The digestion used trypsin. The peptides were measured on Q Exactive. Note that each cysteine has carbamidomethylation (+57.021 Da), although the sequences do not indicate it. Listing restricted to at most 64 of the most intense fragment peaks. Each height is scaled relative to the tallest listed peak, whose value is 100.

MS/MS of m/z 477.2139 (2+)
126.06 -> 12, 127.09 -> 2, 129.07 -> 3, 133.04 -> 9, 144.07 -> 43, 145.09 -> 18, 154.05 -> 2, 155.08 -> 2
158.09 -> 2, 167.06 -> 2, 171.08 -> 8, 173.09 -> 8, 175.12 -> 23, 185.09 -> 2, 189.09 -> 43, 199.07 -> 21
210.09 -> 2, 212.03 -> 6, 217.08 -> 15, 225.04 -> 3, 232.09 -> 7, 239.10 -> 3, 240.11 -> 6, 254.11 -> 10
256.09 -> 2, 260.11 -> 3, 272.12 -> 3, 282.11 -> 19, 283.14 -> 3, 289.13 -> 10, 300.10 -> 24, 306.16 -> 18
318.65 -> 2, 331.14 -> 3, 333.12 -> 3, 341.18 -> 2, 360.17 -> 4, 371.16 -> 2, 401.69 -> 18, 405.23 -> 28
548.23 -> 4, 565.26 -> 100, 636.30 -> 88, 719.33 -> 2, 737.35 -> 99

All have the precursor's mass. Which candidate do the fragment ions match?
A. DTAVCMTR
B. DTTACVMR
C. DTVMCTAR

B: DTTACVMR.

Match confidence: 99%
Identified fragments: Imm-C(cam) (133.04), int TA-H2O (155.08), y(1)-NH3 (158.09), int TA (173.09), y(1) (175.12), a(2) (189.09), b(2)-H2O (199.07), b(2) (217.08), int CV (260.11), y(4)++ (283.14), y(2)-NH3 (289.13), y(2) (306.16), y(5)++ (318.65), int ACV (331.14), int TAC (333.12), y(6)-H2O++ (360.17), b(4)-H2O (371.16), y(3) (405.23), y(4)-NH3 (548.23), y(4) (565.26), y(5) (636.30), y(6) (737.35)